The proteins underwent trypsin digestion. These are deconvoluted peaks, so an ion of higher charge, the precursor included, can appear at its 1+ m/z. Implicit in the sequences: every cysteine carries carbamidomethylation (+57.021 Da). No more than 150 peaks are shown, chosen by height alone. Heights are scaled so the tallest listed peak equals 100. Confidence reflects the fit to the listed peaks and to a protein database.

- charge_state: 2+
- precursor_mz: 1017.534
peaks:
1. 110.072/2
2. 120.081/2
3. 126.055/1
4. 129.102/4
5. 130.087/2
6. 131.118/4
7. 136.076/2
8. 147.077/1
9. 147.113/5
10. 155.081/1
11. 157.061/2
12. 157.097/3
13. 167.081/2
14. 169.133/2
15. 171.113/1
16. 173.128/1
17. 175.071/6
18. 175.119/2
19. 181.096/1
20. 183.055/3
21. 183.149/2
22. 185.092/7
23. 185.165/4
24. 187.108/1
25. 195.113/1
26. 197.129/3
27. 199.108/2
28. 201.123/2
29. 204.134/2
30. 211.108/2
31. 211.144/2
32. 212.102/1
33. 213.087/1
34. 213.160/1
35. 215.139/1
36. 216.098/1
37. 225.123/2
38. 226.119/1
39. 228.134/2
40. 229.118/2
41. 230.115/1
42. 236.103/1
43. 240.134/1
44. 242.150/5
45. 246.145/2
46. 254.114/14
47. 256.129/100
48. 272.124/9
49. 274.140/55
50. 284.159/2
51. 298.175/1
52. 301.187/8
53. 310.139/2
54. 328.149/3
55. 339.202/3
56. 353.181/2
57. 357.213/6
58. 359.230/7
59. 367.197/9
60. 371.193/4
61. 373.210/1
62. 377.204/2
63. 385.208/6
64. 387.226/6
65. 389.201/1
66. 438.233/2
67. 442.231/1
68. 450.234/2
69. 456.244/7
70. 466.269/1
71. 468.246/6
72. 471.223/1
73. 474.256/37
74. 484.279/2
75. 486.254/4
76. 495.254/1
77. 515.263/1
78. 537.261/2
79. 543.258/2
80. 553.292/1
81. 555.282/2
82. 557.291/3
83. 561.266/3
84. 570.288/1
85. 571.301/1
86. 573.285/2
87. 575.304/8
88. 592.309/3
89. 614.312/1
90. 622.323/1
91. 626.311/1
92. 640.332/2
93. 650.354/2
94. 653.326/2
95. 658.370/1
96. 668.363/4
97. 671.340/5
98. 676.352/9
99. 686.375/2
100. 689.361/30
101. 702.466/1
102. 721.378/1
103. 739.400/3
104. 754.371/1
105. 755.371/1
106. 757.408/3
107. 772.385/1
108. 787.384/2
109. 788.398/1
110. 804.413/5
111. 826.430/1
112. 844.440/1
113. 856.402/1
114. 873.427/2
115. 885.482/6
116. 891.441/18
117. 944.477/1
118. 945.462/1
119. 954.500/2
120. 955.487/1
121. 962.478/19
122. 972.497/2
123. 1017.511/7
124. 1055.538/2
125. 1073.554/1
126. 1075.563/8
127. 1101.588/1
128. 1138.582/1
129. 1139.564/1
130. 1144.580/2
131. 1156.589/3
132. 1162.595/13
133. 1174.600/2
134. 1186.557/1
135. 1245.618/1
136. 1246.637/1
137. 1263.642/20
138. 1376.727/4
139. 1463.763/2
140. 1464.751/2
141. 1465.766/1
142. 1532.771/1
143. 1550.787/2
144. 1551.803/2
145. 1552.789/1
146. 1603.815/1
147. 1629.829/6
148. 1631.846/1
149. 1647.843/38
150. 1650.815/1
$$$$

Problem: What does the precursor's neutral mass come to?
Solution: Applying (m/z − 1.00728) × 2 yields 2033.053 Da.

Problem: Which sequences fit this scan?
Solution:
  SSVIPSSITSLASQTTPTEK (near certain)

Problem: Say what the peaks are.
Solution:
b3-H2O+	256.13
b3+	274.14
y16+	1647.84
y4+	474.26
y12+	1263.64
y9+	962.48
y8+	891.44
PSS-H2O internal	254.11
y11+	1162.60
PSS internal	272.12
y6+	676.35
y5+	575.30
y10+	1075.56
y4-H2O+	456.24
a4+	359.23
PS internal	185.09
b4+	387.23
b2+	175.07
IPSS internal	385.21
y16-H2O+	1629.83
y1+	147.11
y7+	804.41
PSSIT internal	486.25
VI-CO internal	185.17
y1-H2O+	129.10
y13+	1376.73
PS-CO internal	157.10
IT-H2O internal	197.13
y5-H2O+	557.29
PTE internal	328.15
PS-H2O internal	167.08
y3+	377.20
PTE-H2O internal	310.14
b2-H2O+	157.06
y1-NH3+	130.09
b7-H2O+	640.33
a3+	246.15
SI internal	201.12
y7-NH3+	787.38
y14+	1463.76
y11-NH3++	573.29
y15+	1550.79
y8-H2O+	873.43
b5+	484.28
y11-H2O+	1144.58
TP internal	199.11
IP-CO internal	183.15
IP internal	211.14
IPS internal	298.18
b5-H2O+	466.27
TSLA internal	373.21
SI-CO internal	173.13
TP-H2O internal	181.10
SSIT internal	389.20
a2+	147.08
y9-H2O+	944.48
QT-H2O internal	212.10
VI internal	213.16
SV internal	187.11
IT internal	215.14
y15-H2O+	1532.77
TP-CO internal	171.11
SQ internal	216.10
QT internal	230.12

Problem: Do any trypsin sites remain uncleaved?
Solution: No missed cleavages.

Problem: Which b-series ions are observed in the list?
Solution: b2, b3, b4 and b5.

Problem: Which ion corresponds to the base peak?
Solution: m/z 256.129 is identified as b3-H2O+, representing the first 3 residues (SSV), charge 1+ after loss of water.

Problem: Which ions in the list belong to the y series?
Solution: y1, y3, y4, y5, y6, y7, y8, y9, y10, y11, y12, y13, y14, y15 and y16.